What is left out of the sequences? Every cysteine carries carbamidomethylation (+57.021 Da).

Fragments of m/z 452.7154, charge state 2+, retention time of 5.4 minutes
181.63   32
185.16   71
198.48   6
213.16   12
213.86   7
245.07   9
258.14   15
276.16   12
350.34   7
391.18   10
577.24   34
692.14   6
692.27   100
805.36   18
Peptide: VIDGEDEK
Match confidence: confident
Lower-ranked matches: none in contention
Modifications: none
Elemental formula: C37H61N9O17
Cleavages seen: 5 of 7
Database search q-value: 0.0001
Protein: Serine--tRNA ligase, cytoplasmic (SES1, P07284)
Species: Saccharomyces cerevisiae
Order taken from the database: G4-E5, E7-K8
Explained peaks: 185.16 a2, 213.16 b2, 258.14 y2-H2O, 276.16 y2, 391.18 y3, 577.24 y5, 692.27 y6, 805.36 y7

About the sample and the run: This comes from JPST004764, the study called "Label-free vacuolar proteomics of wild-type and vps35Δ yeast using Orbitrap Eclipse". The sample material stems from Saccharomyces cerevisiae. Conditions of this sample: strain: BY4741; material: isolated vacuoles; genotype: vps35 deletion; time: stationary phase. The peptides result from digestion with trypsin. How were the spectra acquired? On Orbitrap Eclipse, using HCD.